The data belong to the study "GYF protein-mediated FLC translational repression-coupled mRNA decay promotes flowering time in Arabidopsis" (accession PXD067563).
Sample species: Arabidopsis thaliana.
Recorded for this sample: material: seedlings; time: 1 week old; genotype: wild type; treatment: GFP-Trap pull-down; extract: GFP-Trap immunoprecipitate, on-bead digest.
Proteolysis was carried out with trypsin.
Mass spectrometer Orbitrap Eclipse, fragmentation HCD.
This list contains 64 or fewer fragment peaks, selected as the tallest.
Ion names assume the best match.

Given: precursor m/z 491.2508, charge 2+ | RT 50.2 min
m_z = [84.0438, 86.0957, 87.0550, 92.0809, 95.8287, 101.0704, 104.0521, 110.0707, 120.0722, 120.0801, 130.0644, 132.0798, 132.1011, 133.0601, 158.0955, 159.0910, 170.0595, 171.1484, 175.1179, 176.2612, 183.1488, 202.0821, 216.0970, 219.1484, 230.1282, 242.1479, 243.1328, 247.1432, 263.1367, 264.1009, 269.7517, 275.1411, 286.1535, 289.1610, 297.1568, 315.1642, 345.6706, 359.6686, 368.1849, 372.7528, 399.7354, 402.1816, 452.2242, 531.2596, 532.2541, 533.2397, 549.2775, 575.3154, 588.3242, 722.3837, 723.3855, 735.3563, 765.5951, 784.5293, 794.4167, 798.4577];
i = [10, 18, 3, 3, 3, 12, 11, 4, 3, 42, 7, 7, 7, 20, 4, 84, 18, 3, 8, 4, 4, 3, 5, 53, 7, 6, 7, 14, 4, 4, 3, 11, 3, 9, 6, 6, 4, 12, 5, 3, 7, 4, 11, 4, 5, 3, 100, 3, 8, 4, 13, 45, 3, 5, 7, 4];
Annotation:
mz,ion
175.1179,y1
289.1610,y3
452.2242,y4
549.2775,y5
275.1411,y5^2
735.3563,y6
368.1849,y6^2
247.1432,b2
532.2541,y5-NH3
359.6686,y6-NH3^2
219.1484,a2
286.1535,VW internal
120.0801,immonium F
159.0910,immonium W
Top hit: FVWPYGGR [99%]
Theoretical neutral mass: 980.4868 Da; Bond coverage: 5 of 7; Observed mass: 980.487 Da; Order taken from the database: F1-V2